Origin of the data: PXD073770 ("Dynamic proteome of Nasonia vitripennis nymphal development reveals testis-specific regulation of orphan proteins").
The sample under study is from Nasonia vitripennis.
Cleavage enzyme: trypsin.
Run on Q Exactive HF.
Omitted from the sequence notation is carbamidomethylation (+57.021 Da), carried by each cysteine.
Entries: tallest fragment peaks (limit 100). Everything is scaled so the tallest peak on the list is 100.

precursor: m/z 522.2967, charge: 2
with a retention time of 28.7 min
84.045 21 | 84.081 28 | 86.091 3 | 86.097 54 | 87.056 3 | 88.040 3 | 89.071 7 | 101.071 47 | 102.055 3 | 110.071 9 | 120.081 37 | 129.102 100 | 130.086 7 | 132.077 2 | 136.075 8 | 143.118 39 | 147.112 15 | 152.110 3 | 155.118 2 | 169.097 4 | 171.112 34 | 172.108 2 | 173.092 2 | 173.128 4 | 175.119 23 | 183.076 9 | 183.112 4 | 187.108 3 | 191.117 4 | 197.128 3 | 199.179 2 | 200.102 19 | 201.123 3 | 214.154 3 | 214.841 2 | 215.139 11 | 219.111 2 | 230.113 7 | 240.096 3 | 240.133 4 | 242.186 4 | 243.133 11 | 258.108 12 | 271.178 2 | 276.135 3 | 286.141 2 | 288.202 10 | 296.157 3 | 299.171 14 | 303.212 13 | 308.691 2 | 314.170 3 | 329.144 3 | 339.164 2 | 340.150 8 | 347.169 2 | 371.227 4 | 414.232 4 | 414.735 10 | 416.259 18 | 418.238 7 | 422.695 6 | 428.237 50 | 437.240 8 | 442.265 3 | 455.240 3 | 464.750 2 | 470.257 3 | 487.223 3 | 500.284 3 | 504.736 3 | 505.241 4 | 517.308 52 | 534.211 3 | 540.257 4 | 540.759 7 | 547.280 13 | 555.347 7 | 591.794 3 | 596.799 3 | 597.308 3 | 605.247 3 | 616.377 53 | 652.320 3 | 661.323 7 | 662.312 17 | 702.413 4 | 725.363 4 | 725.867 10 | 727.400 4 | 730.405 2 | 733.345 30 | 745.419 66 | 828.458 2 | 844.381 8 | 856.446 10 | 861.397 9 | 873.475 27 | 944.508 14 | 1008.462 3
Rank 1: VAQEVTQLR [very strong, 99%]
Molecular formula: C44H78N14O15
Calculated monoisotopic mass: 1042.5771 Da
Error: +1.7 ppm
Cleavages seen: 8 of 8
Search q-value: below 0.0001
Order not fixed by the main ion series: none
Annotated peaks: 84.045 (imm(E-H2O)), 86.097 (imm(L/I)), 101.071 (imm(Q)), 102.055 (imm(E)), 143.118 (a2), 171.112 (b2), 172.108 (AQ-CO internal), 173.128 (VT-CO internal), 175.119 (y1), 183.112 (VT-H2O internal), 200.102 (AQ internal), 201.123 (VT internal), 230.113 (TQ internal), 240.096 (QE-H2O internal), 258.108 (QE internal), 271.178 (a3), 288.202 (y2), 299.171 (b3), 308.691 (y5²⁺), 329.144 (AQE internal), 416.259 (y3), 428.237 (y7-H2O²⁺), 437.240 (y7²⁺), 442.265 (VTQL internal), 500.284 (y4-NH3), 517.308 (y4), 616.377 (y5), 745.419 (y6), 856.446 (y7-NH3), 873.475 (y7), 944.508 (y8)
Further peaks fit a co-eluting peptide: IKELAFQADEDRK [z=3] - 147.112 (y1), 242.186 (b2), 303.212 (y2), 371.227 (b3), 418.238 (y3), 547.280 (y4), 555.347 (b5), 662.312 (y5), 702.413 (b6), 733.345 (y6), 861.397 (y7)